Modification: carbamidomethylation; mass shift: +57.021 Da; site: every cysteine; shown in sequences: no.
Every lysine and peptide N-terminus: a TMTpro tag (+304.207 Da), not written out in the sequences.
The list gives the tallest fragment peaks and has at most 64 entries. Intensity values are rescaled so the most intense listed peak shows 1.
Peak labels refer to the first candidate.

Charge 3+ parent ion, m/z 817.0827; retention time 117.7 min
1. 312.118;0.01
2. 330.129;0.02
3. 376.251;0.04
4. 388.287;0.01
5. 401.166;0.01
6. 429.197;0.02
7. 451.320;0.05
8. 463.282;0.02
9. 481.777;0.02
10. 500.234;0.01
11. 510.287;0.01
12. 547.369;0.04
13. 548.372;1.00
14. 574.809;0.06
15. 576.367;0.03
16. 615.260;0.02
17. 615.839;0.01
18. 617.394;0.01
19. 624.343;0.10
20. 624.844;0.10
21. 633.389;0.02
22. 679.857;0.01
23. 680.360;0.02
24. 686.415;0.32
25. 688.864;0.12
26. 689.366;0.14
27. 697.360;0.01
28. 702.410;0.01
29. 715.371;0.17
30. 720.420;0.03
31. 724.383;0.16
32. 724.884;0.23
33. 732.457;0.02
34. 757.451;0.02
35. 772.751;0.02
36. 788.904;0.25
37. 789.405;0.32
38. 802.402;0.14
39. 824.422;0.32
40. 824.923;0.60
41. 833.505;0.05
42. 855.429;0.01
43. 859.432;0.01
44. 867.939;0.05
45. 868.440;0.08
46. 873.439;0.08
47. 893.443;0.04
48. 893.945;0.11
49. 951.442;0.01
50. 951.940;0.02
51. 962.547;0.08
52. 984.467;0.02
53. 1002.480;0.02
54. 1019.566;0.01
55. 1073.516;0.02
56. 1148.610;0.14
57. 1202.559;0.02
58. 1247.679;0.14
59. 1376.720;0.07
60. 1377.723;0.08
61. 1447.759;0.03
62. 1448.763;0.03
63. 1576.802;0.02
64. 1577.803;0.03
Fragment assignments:
mz,ion
451.320,y_1 +K
548.372,y_2 +P
715.371,y_3 +S[Phospho]
802.402,y_4 +S
873.439,y_5 +A
1002.480,y_6 +E
1073.516,y_7 +A
1202.559,y_8 +E
376.251,b_1 +A
463.282,b_2 +S
576.367,b_3 +L
633.389,b_4 +G
720.420,b_5 +S
833.505,b_6 +L
962.547,b_7 +E
1019.566,b_8 +G
1148.610,b_9 +E
1247.679,b_10 +V
1376.720,b_11 +E
1447.759,b_12 +A
1576.802,b_13 +E
617.394,y_3-H3PO4
697.360,y_3-H2O
855.429,y_5-H2O
984.467,y_6-H2O
702.410,b_5-H2O
312.118,int(EAE-H2O)
330.129,int(EAE)
401.166,int(EAEA)
429.197,int(LEGE)
1377.723,b_11 isotope
1448.763,b_12 isotope
1577.803,b_13 isotope
Ranking:
1. ASLGSLEGEVEAEASS[Phospho]PK (confident, 99%)
Mods: phosphorylation on S16
Formula: C89[13C]14H172N21[15N]4O40P
Error: -0.8 ppm
Share of listed intensity explained: 43%
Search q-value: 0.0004
Order not fixed by the main ion series: none

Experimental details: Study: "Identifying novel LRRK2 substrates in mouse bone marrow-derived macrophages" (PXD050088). The material is from Mus musculus. The study asks how the Parkinson's disease-linked LRRK2 G2019S variant, and a kinase-dead D1994A mutant, change LRRK2 substrate phosphorylation in mouse bone marrow-derived macrophages after lysosomal damage. Wild-type and mutant macrophages, untreated or treated with LLOMe, were compared by TMTpro 16-plex proteomics and phosphoproteomics with four replicates per condition. Experimental condition: material: bone marrow-derived macrophages. Enzyme used for proteolysis: trypsin. Acquisition details: instrument Orbitrap Eclipse, fragmentation CID.